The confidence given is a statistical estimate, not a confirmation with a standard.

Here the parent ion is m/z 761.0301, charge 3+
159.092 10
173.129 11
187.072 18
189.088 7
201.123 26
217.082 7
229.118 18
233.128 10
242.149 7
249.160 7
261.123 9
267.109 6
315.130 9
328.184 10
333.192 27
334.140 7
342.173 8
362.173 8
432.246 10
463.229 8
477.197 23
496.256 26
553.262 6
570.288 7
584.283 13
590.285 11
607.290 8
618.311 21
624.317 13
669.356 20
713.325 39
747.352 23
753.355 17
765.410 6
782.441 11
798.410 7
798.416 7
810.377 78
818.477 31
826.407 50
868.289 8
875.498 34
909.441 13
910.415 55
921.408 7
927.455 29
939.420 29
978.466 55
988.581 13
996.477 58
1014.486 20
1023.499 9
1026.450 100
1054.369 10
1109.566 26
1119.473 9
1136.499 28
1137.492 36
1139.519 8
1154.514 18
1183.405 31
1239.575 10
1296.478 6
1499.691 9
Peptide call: ADFIHELTSLQSEGEQYWK
ID confidence: 99%
PTMs: none | Mass error: -0.6 ppm | Intensity explained: 59% | Bonds covered: 15 of 18 | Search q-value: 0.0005 | Observed mass: 2280.068 Da
Assignments: 1026.450 -> y8 | 810.377 -> y6 | 996.477 -> b9-H2O | 826.407 -> b7 | 713.325 -> b6 | 1137.492 -> y9-NH3 | 939.420 -> y7 | 927.455 -> b8 | 1136.499 -> y9-H2O | 333.192 -> y2 | 1109.566 -> b10-H2O | 496.256 -> y3 | 201.123 -> internal SL | 1014.486 -> b9 | 187.072 -> b2 | 1154.514 -> y9 | 753.355 -> y5 | 909.441 -> b8-H2O | 584.283 -> b5 | 624.317 -> y4 | 173.129 -> internal SL-CO | 159.092 -> W immonium | 315.130 -> internal GEQ | 607.290 -> y4-NH3 | 921.408 -> y7-H2O | 217.082 -> internal SE | 242.149 -> internal LQ | 189.088 -> internal TS | 334.140 -> b3 | 798.416 -> a7 | 267.109 -> internal HE

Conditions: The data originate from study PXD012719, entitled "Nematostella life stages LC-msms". The biological material was derived from Nematostella vectensis. Digestion was done with trypsin. For these measurements the instrument was Q Exactive. The peak lists were processed by MaxQuant, which moves fragments of known charge to their 1+ m/z.